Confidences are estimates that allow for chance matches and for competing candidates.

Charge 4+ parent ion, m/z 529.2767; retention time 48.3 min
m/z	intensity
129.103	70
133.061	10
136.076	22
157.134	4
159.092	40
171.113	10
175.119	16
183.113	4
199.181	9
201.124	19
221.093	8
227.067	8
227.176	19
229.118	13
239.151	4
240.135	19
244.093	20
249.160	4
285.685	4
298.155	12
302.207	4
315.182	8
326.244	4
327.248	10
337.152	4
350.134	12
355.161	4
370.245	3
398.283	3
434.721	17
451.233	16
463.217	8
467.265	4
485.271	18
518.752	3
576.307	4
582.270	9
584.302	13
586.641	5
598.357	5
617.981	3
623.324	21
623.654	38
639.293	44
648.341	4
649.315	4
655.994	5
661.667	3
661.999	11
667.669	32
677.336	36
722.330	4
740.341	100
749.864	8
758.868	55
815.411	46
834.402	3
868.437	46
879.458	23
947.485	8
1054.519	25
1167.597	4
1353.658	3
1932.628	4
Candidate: IDQKIYGELWKTGMFER [confident]
Modifications: none
Error: +5.2 ppm
Intensity explained: 69%
Residues the ladder does not order: G7-E8, F15-E16
Labelled peaks: 740.341 [y6], 758.868 [y12(2+)], 868.437 [y7], 815.411 [y13(2+)], 639.293 [y5], 159.092 [Imm-W], 677.336 [y11(2+)], 667.669 [y16(3+)], 1054.519 [y8], 879.458 [y14(2+)], 136.076 [Imm-Y], 244.093 [internal DQ], 201.124 [a2], 485.271 [b4], 434.721 [y7(2+)], 175.119 [y1], 451.233 [y3], 584.302 [y9(2+)], 229.118 [b2], 350.134 [internal YGE], 582.270 [y4], 749.864 [y12-H2O(2+)], 221.093 [internal YG], 947.485 [b8], 315.182 [internal WK], 463.217 [internal IYGE], 598.357 [b5], 586.641 [y14(3+)], 467.265 [b4-H2O], 722.330 [y6-H2O], 1167.597 [y9], 1353.658 [y11], 370.245 [internal QKI], 518.752 [y8-H2O(2+)]

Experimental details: Species of origin: Homo sapiens. The peptides come from proteins digested with trypsin. Fragment ions were generated by HCD.